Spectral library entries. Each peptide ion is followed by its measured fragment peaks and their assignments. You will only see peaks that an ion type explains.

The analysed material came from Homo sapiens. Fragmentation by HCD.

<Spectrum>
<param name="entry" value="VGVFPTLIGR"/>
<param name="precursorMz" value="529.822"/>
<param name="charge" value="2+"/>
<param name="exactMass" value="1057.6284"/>
<productMz>86.097 120.081 129.102 157.097 171.113 175.120 181.097 199.107 217.134 219.149 232.140 245.128 247.145 256.166 284.197 304.166 312.194 328.708 345.223 375.241 402.242 403.232 425.273 458.308 559.355 638.401 656.409 803.477 902.545 959.569</productMz>
<relInt>20 22 4 10 1 2 1 1 1 6 4 2 2 32 2 4 2 22 2 8 8 1 1 5 12 1 100 31 3 11</relInt>
<ion>"immonium L/I" "immonium F" "a2" "b2" "int IG" "y1" "int PT-H2O" "int PT" "int FP-CO" "int VF-CO" "y2" "int FP" "int VF" "b3" "int LIG" "int GVF" "int PTL" "y6^2+" "y3" "a4" "y7^2+" "b4" "int PTLI" "y4" "y5" "y6-H2O" "y6" "y7" "y8" "y9"</ion>
</Spectrum>
Estimated confidence: 99%

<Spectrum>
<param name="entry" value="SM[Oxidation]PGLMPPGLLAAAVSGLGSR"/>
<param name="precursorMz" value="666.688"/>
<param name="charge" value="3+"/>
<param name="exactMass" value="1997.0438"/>
<productMz>143.081 155.081 175.119 214.117 235.074 252.133 262.150 268.165 319.171 365.217 399.205 415.196 432.255 478.301 489.276 502.232 549.338 569.273 576.308 615.261 633.271 675.376 683.393 746.412 817.449 884.397 888.486 997.480 1001.570 1110.567 1268.730 1365.784</productMz>
<relInt>13 7 9 6 26 6 8 17 21 14 10 9 12 16 75 9 18 9 100 10 33 75 42 72 66 13 50 32 12 6 6 8</relInt>
<ion>"int AA" "int PG" "y1" "int AAA" "b2" "int PPG" "y2" "int PGL" "y3" "int PPGL" "int PGLM" "int M[Oxidation]PGL" "y4" "int PPGLL" "y5" "b5" "int PPGLLA" "b6-CH4SO" "y6" "b6-H2O" "b6" "y7" "y15^2+" "y8" "y9" "b9" "y10" "b10" "y11" "b11" "y14" "y15"</ion>
</Spectrum>
Estimated confidence: 99%

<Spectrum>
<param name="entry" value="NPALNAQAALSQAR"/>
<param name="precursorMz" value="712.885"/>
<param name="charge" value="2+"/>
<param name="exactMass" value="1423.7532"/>
<productMz>141.102 169.097 175.119 184.108 195.077 212.103 246.157 255.146 265.130 266.113 282.181 283.141 368.231 374.215 379.199 396.225 461.247 493.242 510.268 564.279 574.332 581.305 645.369 647.349 655.863 692.339 703.882 704.372 716.406 827.442 844.464 915.502 1012.522 1029.545 1125.608 1142.630 1213.670</productMz>
<relInt>14 18 7 7 13 73 5 4 16 26 7 59 4 5 14 23 26 10 8 11 19 11 34 5 18 5 4 8 49 5 52 50 8 100 7 49 14</relInt>
<ion>"int PA-CO" "int PA" "y1" "a2" "b2-NH3" "b2" "y2" "a3" "b3-H2O" "b3-NH3" "int PAL" "b3" "a4" "y3" "b4-NH3" "b4" "y4" "b5-NH3" "b5" "b6-NH3" "y5" "b6" "y6" "y13-NH3^2+" "y13^2+" "b7-NH3" "precursor-H2O^2+" "precursor-NH3^2+" "y7" "y8-NH3" "y8" "y9" "y10-NH3" "y10" "y11-NH3" "y11" "y12"</ion>
</Spectrum>
Estimated confidence: 99%

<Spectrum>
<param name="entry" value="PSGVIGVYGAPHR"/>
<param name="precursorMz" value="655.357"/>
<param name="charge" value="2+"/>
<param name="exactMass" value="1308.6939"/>
<productMz>110.072 136.076 157.097 167.082 175.119 185.093 224.103 226.119 235.119 242.114 244.130 270.180 313.187 323.172 341.182 392.206 409.231 426.272 436.255 454.267 480.268 483.293 485.267 511.288 537.290 582.362 610.359 646.349 700.353 799.421 839.419 856.443 952.509 969.527 1068.595 1125.615 1212.652</productMz>
<relInt>9 5 7 1 14 12 12 1 3 28 4 1 54 3 63 4 16 11 2 15 5 2 3 8 22 6 7 3 47 15 5 100 3 71 4 17 14</relInt>
<ion>"immonium H" "immonium Y" "a2" "b2-H2O" "y1" "b2" "b3-H2O" "int GAP" "int PH" "b3" "int SGV" "int GVI" "a4" "b4-H2O" "b4" "y3-NH3" "y3" "a5" "b5-H2O" "b5" "y4" "a6" "y9^2+" "b6" "y5" "a7" "b7" "precursor-H2O^2+" "y6" "y7" "y8-NH3" "y8" "y9-NH3" "y9" "y10" "y11" "y12"</ion>
</Spectrum>
Estimated confidence: 98%